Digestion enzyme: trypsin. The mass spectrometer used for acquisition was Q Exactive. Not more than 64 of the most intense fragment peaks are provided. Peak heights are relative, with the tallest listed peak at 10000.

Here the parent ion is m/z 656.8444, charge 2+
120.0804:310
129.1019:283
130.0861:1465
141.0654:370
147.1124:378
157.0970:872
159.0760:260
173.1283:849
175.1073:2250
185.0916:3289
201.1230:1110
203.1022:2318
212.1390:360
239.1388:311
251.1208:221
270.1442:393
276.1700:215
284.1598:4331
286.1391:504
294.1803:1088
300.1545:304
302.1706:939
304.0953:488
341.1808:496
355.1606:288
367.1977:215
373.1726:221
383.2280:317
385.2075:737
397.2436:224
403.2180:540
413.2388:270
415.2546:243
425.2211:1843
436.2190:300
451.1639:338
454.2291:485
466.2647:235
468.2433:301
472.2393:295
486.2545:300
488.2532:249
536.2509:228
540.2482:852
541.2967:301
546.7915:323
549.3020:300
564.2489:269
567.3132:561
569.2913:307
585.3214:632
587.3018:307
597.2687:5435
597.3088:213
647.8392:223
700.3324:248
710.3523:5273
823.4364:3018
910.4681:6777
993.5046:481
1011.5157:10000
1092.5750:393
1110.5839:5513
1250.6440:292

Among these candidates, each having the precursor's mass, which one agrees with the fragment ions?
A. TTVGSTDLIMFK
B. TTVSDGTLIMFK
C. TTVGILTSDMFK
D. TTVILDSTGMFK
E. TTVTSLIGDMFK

E, namely TTVTSLIGDMFK. How many b and y ions match? 7 for A, 7 for B, 8 for C, 8 for D and 13 for E.

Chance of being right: 0.99
Matched peaks:
- imm F, 120.0804
- y1-H2O, 129.1019
- y1-NH3, 130.0861
- y1, 147.1124
- internal-TV-CO, 173.1283
- a2, 175.1073
- b2-H2O, 185.0916
- internal-TV, 201.1230
- b2, 203.1022
- y2-H2O, 276.1700
- b3-H2O, 284.1598
- internal-IGD, 286.1391
- y2, 294.1803
- b3, 302.1706
- internal-GDM, 304.0953
- b4-H2O, 385.2075
- b4, 403.2180
- internal-TSLI, 415.2546
- y3, 425.2211
- internal-GDMF, 451.1639
- b5-H2O, 472.2393
- y4, 540.2482
- y10-H2O 2+, 546.7915
- b6-H2O, 585.3214
- y5, 597.2687
- y11-H2O 2+, 597.3088
- parent-H2O 2+, 647.8392
- y6, 710.3523
- y7, 823.4364
- y8, 910.4681
- y9-H2O, 993.5046
- y9, 1011.5157
- y10-H2O, 1092.5750
- y10, 1110.5839